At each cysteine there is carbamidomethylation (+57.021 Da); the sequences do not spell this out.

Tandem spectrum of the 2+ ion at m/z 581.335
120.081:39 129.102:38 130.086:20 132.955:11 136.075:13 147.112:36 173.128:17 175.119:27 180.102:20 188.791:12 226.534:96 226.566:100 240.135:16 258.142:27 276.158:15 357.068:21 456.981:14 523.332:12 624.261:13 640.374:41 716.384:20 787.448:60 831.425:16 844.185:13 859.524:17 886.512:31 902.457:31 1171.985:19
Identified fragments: 147.112 is y1, 276.158 is y2, 640.374 is b6, 787.448 is b7, 886.512 is b8, 129.102 is y1-H2O, 130.086 is y1-NH3, 258.142 is y2-H2O, 120.081 is Imm-F
Putative peptide: RIALADFVEK
How sure: highly likely, 90%
Formula: C53H88N14O15
Calculated monoisotopic mass: 1160.6554 Da
Matched intensity: 39%
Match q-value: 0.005
Protein: Enoyl reductase (ER) domain-containing protein (FOMPIDRAFT_1116715, S8EJ12)
Observed mass: 1160.655 Da
Order not shown by the fragments: R1-D6

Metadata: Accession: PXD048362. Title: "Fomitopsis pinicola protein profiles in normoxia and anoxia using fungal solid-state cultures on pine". Species: Fomitopsis pinicola. Protease for the digest: trypsin. MS/MS acquired on Orbitrap Exploris 480.